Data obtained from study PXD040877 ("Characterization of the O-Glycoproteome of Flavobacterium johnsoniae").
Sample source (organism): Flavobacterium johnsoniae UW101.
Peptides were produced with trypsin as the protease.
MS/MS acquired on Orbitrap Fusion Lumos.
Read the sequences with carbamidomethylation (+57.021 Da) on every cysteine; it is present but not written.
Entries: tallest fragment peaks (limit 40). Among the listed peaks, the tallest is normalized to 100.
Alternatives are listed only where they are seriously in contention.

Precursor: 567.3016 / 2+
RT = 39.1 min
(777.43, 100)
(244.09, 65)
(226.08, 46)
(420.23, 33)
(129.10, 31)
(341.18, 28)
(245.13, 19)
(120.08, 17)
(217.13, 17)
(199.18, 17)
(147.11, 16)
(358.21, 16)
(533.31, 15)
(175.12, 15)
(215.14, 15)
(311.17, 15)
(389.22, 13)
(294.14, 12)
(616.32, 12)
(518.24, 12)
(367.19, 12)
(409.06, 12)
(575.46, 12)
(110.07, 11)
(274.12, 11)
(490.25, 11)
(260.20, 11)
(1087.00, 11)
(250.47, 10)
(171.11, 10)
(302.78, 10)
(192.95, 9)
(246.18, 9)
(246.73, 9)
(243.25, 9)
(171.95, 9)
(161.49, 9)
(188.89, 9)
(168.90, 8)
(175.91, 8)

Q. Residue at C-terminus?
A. Lysine, i.e. K.

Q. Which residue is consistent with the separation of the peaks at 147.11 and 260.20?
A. The gap is 113.09, which matches leucine or isoleucine (L/I), residue mass 113.08.

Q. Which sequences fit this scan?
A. ENIPFLCLK
Est. probability: 99%

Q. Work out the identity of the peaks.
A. 120.08 -> F immonium, 129.10 -> y1-H2O, 147.11 -> y1, 217.13 -> int PF-CO, 226.08 -> b2-H2O, 244.09 -> b2, 245.13 -> int PF, 260.20 -> y2, 274.12 -> int LC, 358.21 -> int IPF, 389.22 -> y6++, 420.23 -> y3, 518.24 -> int PFLC, 533.31 -> y4, 777.43 -> y6

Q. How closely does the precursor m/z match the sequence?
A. m/z (calc) = 567.3048; error = -5.7 ppm.

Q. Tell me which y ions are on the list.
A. y1, y2, y3, y4 and y6.

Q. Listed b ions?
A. b2.

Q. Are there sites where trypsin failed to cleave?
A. None present.